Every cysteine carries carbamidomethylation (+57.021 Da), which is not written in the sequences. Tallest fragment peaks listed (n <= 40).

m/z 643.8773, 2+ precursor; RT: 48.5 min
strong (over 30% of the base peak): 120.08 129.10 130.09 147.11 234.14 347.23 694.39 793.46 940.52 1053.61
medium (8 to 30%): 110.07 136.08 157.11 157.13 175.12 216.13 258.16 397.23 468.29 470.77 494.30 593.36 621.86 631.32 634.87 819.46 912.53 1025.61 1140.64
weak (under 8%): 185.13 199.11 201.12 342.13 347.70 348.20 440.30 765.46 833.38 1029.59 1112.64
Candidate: RTPLPEVFLSK
Reliability: very strong
Mods: none
Elemental formula: C60H99N15O16
Calculated mass: 1285.7394 Da
Explained intensity: 88%
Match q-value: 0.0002
Protein's organism: Felis catus
Precursor neutral mass: 1285.740 Da
Residues the ladder does not order: R1-T2, P3-L4, P5-E6
Annotation: {"120.08": "imm F", "129.10": "y(1)-18", "130.09": "y(1)-17", "147.11": "y(1)", "199.11": "int. TP", "201.12": "int. LS", "216.13": "y(2)-18", "234.14": "y(2)", "258.16": "b(2)", "347.23": "y(3)", "347.70": "b(6)^2", "397.23": "b(7)^2", "440.30": "a(4)", "468.29": "b(4)", "470.77": "b(8)^2", "494.30": "y(4)", "593.36": "y(5)", "634.87": "parent-18^2", "694.39": "b(6)", "765.46": "a(7)", "793.46": "b(7)", "819.46": "y(7)", "912.53": "a(8)", "940.52": "b(8)", "1025.61": "a(9)", "1029.59": "y(9)", "1053.61": "b(9)", "1112.64": "y(10)-18", "1140.64": "b(10)"}

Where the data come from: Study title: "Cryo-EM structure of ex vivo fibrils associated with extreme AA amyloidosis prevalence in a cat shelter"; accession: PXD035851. Organism(s): Felis catus. Experimental condition: strain: domestic short hair; material: kidney; health: AA amyloidosis with renal failure; setting: animal shelter. Proteolysis was carried out with trypsin. Mass spectrometer: Q Exactive. Fragmentation method: HCD.